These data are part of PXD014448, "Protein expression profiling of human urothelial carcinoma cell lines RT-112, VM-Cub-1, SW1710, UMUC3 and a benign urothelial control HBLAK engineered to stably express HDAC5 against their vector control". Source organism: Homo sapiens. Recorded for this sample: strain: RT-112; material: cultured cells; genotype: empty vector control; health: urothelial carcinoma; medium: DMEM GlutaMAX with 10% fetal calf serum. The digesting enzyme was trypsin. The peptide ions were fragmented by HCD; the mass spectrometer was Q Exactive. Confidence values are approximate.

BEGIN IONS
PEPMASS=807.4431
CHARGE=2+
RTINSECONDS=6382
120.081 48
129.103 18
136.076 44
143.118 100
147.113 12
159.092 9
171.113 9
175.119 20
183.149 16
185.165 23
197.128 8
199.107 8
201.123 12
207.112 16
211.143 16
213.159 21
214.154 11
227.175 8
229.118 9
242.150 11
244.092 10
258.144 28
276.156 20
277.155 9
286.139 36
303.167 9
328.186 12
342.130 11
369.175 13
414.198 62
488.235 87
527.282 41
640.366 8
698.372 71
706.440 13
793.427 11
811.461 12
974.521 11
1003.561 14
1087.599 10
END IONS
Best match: (cam)-LDQLIYIPLPDEK
Chance of being right: 90%
Alternatives: none
Molecular formula: C75H120N16O23
Precursor error: +0.3 ppm
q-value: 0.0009
Source protein: Transitional endoplasmic reticulum ATPase (VCP, P55072)
Protein positions: 639-651
Protein's organism: Homo sapiens
Fragment matches:
- 129.103: y1-H2O
- 136.076: imm Y
- 143.118: a1
- 147.113: y1
- 171.113: b1
- 183.149: int. IP-CO
- 211.143: int. IP
- 214.154: int. QL-CO
- 227.175: int. LI
- 242.150: int. QL
- 244.092: int. DQ
- 258.144: a2
- 276.156: y2
- 277.155: int. IY
- 286.139: b2
- 342.130: int. PDE
- 414.198: b3
- 488.235: y4
- 527.282: b4
- 640.366: b5
- 698.372: y6
- 811.461: y7
- 974.521: y8
- 1087.599: y9